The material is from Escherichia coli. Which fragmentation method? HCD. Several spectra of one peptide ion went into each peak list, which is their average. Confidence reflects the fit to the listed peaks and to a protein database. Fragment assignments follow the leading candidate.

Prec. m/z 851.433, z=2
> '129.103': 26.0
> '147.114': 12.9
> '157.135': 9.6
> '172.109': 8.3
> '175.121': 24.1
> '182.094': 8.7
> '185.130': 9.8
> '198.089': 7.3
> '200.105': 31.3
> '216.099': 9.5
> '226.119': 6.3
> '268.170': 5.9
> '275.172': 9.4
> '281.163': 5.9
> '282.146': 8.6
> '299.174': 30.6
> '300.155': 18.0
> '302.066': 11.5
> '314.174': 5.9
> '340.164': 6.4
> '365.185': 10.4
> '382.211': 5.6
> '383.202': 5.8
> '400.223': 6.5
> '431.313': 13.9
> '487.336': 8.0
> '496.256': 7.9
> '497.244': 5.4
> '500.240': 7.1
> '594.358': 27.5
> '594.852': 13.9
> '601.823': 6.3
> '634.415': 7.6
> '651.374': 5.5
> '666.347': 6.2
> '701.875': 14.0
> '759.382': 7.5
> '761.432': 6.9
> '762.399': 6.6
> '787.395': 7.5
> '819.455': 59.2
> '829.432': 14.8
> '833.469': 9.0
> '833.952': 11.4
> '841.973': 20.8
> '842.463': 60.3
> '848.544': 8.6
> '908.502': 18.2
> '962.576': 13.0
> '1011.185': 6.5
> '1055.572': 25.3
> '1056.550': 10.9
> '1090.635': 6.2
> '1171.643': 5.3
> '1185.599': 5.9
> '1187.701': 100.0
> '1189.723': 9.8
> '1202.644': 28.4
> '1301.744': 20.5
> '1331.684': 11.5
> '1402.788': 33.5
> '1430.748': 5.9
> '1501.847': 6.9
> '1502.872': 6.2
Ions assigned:
1202.644	y9
129.103	y1-H2O
1055.572	y8
908.502	y7
300.155	b3
431.313	y3
147.114	y1
1331.684	y10
185.130	b2
157.135	a2
282.146	b3-H2O
759.382	y12(2+)
500.240	b5
761.432	y6
601.823	y9(2+)
666.347	y10(2+)
Top candidate: LADAEFFFNTDRKK (confident, 99%)
Monoisotopic mass: 1700.8522 Da; Share of listed intensity explained: 23%; Bond coverage: 9 of 13; Protein match: Glycine--tRNA ligase beta subunit (glyS, P00961); Position in protein: 327-340; Order not fixed by the main ion series: L1-A2, N9-D11, R12-K13